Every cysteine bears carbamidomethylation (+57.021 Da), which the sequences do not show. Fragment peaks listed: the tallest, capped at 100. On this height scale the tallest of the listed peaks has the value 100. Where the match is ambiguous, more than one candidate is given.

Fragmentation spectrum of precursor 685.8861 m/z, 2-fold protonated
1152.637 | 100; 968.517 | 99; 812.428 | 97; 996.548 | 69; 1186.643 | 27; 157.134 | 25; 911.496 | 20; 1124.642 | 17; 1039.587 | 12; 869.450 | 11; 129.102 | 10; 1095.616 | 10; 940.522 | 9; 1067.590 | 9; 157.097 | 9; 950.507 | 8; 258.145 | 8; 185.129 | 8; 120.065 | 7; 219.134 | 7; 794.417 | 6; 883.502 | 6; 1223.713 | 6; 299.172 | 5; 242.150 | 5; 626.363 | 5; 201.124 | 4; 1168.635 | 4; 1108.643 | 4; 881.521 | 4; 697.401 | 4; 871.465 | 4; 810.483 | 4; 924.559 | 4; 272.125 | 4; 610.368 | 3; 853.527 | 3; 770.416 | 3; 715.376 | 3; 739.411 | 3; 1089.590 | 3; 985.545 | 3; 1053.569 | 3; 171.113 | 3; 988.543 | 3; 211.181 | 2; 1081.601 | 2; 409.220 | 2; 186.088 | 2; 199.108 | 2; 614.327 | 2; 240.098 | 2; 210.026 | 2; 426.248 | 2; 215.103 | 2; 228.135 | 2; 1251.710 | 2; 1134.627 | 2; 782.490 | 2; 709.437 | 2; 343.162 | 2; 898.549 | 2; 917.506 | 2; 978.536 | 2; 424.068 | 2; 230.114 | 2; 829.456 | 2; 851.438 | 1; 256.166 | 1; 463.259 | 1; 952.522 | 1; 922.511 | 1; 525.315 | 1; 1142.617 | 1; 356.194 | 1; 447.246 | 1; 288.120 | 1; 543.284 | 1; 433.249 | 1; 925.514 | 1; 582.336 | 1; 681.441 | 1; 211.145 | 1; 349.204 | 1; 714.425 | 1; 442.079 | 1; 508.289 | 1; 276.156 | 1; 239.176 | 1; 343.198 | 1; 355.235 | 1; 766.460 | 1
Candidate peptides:
1. ALPTARVTADVGVT (high)
PTMs: none
Formula: C59H103N17O20
Calculated monoisotopic mass: 1369.7565 Da
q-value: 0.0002
From protein: Probable voltage-dependent anion-selective channel (vdac-1, Q21752)
Measured neutral mass: 1369.758 Da
What each peak is: 1152.637 (b12); 996.548 (b10); 1186.643 (y12); 157.134 (a2); 1124.642 (a12); 129.102 (internal VG-28); 1095.616 (b11); 157.097 (internal VG); 258.145 (y3-18); 185.129 (b2); 120.065 (y1); 219.134 (y2); 1223.713 (a13); 626.363 (b13^2+); 201.124 (y2-18); 1168.635 (y12-18); 881.521 (b9); 810.483 (b8); 272.125 (internal DVG); 610.368 (b6); 853.527 (a9); 1089.590 (y11); 171.113 (internal PT-28); 988.543 (y10); 199.108 (internal PT); 426.248 (internal PTAR); 215.103 (internal DV); 1251.710 (b13); 1134.627 (b12-18); 782.490 (a8); 709.437 (b7); 343.162 (internal ADVG); 917.506 (y9); 978.536 (b10-18); 256.166 (internal VGV); 525.315 (internal PTARV); 288.120 (internal TAD); 681.441 (a7); 211.145 (internal LP); 276.156 (y3)

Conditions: This sample is of Caenorhabditis elegans origin. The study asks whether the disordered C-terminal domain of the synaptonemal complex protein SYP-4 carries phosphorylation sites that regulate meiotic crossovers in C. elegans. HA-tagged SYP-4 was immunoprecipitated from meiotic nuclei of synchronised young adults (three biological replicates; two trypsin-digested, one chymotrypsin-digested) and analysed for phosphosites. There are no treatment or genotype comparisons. Recorded for this sample: strain: syp-4::ha(ie29); gfp::cosa-1(meIs8); genotype: HA-tagged SYP-4, GFP-tagged COSA-1; material: meiotic nuclei from germline; time: young adult (48 hours after L1); medium: peptone-enriched nematode growth medium with E. coli OP50; treatment: bait: anti-HA antibody (SYP-4::HA); extract: anti-HA immunoprecipitation, in-gel digestion. Peptides were produced with chymotrypsin as the protease.